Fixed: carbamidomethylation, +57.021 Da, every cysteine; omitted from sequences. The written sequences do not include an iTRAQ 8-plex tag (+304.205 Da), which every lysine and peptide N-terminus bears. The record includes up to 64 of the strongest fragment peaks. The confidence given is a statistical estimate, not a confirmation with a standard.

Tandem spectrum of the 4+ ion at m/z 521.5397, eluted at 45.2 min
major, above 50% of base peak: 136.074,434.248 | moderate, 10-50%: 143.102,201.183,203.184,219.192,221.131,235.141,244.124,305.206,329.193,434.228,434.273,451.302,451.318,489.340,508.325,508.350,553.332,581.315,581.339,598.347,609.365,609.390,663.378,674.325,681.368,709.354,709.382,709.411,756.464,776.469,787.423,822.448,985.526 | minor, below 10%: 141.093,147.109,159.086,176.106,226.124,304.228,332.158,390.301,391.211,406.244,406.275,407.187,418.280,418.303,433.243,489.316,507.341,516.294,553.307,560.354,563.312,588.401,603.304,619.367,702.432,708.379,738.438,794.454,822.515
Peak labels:
ion	m/z
y1 +K	451.318
y2 +G	508.350
y3 +T	609.390
y3²⁺	305.206
y4 +F	756.464
b1 +E	434.248
b2 +F	581.315
b3 +Q	709.382
b4 +L	822.448
b5 +Y	985.526
y4-H2O	738.438
b2-H2O	563.312
a1	406.275
a2	553.332
a3	681.368
internal-VSG	244.124
internal-YVSG	407.187
immonium Y	136.074
Peptide call: EFQLYVSGVFTGK
Estimated probability: 99%
Formula: C84[13C]14H151N21[15N]2O26
Share of listed intensity explained: 46%
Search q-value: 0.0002
Source protein: Cysteine proteinase (Ahy_B06g085984, A0A444YW80)
Position in protein: 280-292
Residues the ladder does not order: V6-V9

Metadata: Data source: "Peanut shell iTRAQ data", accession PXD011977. The sample was sourced from Arachis hypogaea. Sample details: run type: fraction series; material: shell; extract: high-pH reversed-phase peptide fraction; itraq channels: mixed treatment conditions. Protease for the digest: trypsin. Spectrometer: TripleTOF 5600.